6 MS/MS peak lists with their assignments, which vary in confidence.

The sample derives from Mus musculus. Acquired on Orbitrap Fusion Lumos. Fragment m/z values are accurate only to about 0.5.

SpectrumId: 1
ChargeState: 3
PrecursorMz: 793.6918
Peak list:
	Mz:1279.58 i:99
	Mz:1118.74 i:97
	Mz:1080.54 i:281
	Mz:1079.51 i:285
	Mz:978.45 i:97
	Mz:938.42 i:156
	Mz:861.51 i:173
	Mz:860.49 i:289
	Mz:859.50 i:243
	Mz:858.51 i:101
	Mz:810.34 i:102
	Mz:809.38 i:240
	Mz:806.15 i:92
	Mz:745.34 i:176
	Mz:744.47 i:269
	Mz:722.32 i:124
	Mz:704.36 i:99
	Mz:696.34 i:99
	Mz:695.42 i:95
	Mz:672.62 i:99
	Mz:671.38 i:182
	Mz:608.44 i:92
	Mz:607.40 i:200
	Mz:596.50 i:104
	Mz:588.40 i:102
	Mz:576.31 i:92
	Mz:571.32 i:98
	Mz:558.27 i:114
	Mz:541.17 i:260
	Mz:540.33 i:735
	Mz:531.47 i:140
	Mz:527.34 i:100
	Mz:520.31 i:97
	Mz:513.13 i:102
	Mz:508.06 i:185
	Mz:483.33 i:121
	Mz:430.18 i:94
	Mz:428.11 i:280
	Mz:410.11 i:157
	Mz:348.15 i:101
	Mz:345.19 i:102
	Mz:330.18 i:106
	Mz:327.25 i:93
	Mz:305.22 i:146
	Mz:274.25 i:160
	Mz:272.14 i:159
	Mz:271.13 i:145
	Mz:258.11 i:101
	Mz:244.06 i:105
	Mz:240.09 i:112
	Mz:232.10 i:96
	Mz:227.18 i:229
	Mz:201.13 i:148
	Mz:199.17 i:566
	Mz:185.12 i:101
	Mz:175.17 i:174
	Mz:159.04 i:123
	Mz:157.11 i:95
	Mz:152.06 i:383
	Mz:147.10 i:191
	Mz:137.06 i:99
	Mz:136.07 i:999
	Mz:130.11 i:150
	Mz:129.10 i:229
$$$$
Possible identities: none found

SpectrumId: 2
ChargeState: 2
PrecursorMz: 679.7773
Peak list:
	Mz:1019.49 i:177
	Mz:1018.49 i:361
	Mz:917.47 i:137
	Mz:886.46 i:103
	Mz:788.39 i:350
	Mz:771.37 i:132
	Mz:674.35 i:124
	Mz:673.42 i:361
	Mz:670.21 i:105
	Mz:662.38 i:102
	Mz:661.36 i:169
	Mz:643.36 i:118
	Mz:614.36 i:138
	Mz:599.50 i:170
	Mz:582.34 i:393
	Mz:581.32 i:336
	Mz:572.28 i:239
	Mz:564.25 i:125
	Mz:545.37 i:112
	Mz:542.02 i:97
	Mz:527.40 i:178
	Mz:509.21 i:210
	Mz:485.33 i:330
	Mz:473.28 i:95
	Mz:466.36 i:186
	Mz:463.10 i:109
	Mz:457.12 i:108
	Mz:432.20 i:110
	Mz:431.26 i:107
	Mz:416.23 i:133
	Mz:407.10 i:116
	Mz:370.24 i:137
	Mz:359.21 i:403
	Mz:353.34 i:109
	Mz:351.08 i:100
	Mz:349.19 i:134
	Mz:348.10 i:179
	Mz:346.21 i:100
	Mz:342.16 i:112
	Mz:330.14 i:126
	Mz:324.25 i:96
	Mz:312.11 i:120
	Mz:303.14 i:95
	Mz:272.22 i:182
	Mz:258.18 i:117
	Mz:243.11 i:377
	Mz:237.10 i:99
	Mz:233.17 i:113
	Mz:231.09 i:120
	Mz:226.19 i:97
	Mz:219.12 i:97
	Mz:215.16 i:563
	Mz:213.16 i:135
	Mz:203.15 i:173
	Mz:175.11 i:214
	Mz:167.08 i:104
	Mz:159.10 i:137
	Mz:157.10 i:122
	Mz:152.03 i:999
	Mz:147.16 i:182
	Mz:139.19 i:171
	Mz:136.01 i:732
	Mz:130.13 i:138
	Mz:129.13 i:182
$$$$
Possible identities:
  LETEDTSGS(+79.97)PSR (90%)
  LETEDTS(+79.97)GSPSR (5%)
The doubt is over which residue is modified.
Mods: phosphorylation on S9
Elemental formula: C50H84N15O27P
Monoisotopic mass: 1357.5399 Da
Bond coverage: 6 of 11
Identified fragments, assuming the first:
215.16 → a2
359.21 → y3
243.11 → b2
673.42 → y7-H3PO4
1018.49 → y10-H3PO4
788.39 → y8-H3PO4
485.33 → y5-H3PO4
572.28 → y6-H3PO4
175.11 → y1
509.21 → y4-NH3
1019.49 → y10-H3PO4 isotope
917.47 → y9-H3PO4
771.37 → y7
674.35 → y7-H3PO4 isotope
157.10 → y1-H2O
342.16 → y3-NH3
670.21 → y6
886.46 → y8
473.28 → b4

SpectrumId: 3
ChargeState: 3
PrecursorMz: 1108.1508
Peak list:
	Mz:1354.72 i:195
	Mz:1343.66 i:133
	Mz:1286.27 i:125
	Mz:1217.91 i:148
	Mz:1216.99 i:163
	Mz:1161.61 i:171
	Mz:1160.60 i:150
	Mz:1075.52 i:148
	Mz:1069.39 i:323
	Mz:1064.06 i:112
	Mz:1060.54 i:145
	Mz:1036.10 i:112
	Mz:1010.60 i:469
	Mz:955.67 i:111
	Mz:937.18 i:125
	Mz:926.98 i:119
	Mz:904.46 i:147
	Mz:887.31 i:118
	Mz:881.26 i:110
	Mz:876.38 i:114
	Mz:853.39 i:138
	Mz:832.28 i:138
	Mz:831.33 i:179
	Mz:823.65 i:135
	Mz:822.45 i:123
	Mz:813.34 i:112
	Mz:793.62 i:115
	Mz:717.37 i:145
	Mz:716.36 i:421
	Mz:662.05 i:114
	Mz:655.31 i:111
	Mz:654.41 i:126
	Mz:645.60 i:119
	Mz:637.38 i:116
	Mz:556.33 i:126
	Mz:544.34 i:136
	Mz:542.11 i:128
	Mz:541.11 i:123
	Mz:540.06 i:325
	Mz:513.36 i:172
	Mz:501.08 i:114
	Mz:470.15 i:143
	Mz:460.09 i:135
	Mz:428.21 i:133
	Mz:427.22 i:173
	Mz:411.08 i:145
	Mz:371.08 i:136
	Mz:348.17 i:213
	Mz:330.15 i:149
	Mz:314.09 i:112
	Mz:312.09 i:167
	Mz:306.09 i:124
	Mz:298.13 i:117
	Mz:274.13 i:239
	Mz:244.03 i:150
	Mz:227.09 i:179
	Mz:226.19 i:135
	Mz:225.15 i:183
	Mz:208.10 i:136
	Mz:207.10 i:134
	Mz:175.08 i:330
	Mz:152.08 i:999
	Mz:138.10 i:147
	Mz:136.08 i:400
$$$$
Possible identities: none found

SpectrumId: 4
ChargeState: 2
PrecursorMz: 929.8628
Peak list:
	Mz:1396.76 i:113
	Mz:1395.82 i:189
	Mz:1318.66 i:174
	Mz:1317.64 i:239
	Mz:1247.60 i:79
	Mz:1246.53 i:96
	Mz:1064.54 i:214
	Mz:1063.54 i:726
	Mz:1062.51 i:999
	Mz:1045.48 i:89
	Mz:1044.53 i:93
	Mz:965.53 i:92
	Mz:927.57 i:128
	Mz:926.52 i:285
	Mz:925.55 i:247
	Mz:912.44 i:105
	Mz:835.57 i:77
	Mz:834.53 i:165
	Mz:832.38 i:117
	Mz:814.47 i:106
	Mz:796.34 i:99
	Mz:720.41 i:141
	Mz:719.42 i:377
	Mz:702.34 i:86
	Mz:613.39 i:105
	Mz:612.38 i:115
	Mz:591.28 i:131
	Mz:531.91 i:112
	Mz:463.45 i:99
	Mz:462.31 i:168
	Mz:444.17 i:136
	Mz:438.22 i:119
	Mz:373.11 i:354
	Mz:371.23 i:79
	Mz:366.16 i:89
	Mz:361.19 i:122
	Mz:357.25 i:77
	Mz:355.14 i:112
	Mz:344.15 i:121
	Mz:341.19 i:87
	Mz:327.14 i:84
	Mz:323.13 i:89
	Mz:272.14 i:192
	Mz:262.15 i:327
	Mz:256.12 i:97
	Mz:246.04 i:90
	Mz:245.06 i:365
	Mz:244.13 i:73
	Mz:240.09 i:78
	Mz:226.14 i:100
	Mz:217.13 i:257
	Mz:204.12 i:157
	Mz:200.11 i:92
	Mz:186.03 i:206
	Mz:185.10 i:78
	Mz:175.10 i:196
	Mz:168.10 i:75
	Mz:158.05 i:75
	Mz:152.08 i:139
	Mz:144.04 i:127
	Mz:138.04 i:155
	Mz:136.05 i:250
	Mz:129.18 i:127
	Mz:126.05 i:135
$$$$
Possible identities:
  DEQAAS(+79.97)DPMDQETVSR (99%)
Mods: phosphorylation on S6
Elemental formula: C69H112N21O35PS
Monoisotopic mass: 1857.7088 Da
Bond coverage: 12 of 15
Identified fragments:
1062.51 → y9
1063.54 → y9 isotope
719.42 → y6
245.06 → b2
373.11 → b3
262.15 → y2
217.13 → a2
1317.64 → y12-H3PO4
175.10 → y1
1318.66 → y12-H3PO4 isotope
462.31 → y4
834.53 → y7
720.41 → y6 isotope
444.17 → b4
591.28 → y5
361.19 → y3
344.15 → y3-NH3
531.91 → y9^2+
355.14 → b3-H2O
796.34 → b8-H3PO4
1246.53 → y11-H3PO4
965.53 → y8
702.34 → y6-NH3
1247.60 → y11-H3PO4 isotope
835.57 → y7 isotope
158.05 → y1-NH3
244.13 → y2-H2O

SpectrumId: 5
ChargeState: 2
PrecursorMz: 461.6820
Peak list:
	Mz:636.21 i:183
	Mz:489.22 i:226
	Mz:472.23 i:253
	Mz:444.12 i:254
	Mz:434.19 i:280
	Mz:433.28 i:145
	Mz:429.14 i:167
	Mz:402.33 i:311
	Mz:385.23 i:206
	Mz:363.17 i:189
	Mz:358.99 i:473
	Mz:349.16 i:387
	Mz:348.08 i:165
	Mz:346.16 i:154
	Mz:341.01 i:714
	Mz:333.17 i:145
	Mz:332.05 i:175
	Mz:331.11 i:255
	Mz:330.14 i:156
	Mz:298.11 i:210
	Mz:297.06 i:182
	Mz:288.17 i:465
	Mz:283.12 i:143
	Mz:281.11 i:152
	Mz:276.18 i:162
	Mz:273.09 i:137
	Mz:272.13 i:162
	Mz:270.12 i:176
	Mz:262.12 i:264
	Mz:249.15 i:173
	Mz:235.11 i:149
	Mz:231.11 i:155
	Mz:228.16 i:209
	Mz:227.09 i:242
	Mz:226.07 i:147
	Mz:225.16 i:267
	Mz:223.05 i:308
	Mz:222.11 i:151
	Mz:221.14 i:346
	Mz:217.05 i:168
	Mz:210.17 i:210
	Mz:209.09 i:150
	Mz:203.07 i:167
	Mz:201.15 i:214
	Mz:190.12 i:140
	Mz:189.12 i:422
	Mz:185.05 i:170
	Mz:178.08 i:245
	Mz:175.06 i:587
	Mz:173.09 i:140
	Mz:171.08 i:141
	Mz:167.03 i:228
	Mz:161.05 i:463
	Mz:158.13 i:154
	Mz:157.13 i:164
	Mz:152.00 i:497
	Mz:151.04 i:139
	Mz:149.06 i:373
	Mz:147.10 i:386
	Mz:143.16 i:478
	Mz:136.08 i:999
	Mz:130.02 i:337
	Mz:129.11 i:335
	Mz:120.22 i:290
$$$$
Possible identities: not identified

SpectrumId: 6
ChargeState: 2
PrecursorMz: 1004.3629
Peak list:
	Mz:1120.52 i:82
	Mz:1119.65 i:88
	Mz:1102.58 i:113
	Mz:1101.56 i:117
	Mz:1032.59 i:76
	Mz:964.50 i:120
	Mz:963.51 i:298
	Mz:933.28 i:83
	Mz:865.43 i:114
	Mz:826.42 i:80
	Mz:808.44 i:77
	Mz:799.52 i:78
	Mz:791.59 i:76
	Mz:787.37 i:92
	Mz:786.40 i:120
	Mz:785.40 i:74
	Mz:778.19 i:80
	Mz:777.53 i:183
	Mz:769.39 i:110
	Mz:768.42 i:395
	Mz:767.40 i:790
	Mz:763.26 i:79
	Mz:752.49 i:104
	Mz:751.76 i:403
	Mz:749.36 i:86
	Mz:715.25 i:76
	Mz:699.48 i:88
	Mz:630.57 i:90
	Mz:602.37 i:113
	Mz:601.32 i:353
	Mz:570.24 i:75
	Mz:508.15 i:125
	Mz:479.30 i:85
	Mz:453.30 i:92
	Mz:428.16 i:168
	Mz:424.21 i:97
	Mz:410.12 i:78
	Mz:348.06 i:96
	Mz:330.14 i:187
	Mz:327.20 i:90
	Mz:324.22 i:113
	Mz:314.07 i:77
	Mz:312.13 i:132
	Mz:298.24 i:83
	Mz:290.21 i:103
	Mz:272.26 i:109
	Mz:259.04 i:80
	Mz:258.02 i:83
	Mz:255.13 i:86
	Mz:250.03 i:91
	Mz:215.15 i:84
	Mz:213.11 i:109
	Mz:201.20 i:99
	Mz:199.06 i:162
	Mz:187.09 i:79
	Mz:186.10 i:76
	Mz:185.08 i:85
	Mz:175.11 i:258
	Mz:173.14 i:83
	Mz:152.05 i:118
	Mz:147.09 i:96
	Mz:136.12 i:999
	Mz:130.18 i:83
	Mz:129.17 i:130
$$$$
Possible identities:
  TSS(+79.97)KES(+79.97)S(+79.97)PVPS(+79.97)PTLDR (30%)
  T(+79.97)SSKES(+79.97)S(+79.97)PVPS(+79.97)PTLDR (30%)
  TS(+79.97)SKES(+79.97)S(+79.97)PVPS(+79.97)PTLDR (20%)
The doubt is over which residue is modified.
Identified fragments, assuming the first:
767.40 → y7-H3PO4
601.32 → y5
963.51 → y9-H3PO4
175.11 → y1
964.50 → y8
865.43 → y7
602.37 → y5 isotope
290.21 → y2
763.26 → b6-NH3